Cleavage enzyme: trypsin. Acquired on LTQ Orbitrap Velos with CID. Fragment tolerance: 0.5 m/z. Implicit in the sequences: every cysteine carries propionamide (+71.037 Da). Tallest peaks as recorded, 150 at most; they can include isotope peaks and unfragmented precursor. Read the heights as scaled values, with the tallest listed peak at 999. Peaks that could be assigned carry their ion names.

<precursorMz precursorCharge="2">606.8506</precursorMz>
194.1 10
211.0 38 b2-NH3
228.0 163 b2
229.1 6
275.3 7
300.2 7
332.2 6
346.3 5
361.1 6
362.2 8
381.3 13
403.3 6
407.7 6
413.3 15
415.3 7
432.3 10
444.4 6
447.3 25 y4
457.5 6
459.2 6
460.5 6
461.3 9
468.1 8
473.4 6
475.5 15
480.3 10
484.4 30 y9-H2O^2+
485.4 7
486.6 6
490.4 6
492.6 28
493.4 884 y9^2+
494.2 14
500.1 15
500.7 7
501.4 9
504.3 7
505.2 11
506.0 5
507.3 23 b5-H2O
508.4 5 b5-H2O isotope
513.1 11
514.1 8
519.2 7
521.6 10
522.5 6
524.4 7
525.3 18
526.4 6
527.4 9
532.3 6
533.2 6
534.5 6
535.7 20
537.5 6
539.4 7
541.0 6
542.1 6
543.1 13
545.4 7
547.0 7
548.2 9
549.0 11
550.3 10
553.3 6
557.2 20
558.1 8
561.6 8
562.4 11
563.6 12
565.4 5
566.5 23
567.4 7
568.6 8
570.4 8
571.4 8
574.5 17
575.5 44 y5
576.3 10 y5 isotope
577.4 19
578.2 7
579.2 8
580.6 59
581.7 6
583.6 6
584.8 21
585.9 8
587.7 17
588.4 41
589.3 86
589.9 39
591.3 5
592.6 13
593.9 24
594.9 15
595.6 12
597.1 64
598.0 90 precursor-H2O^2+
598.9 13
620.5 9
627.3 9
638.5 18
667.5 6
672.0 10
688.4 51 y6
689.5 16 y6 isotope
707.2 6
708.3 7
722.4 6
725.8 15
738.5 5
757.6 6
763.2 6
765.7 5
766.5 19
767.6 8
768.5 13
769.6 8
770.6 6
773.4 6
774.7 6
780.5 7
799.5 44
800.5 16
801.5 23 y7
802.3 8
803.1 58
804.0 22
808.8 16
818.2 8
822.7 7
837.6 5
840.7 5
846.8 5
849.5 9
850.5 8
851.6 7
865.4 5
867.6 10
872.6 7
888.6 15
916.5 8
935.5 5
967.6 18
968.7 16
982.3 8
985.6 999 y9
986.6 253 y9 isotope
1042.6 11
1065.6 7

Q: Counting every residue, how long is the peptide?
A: Number of residues: 11.

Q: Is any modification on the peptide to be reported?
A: Negative.

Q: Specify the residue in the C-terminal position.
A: It is lysine (K).

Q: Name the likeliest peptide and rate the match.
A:
1. VQPSILQTQAK (prob. 99%)

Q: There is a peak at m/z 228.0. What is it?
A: Ion b2 is the peak at m/z 228.0: the first 2 residues (VQ), charge 1+.

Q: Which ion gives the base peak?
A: For m/z 985.6, the assignment is y9: the last 9 residues (PSILQTQAK), charge 1+.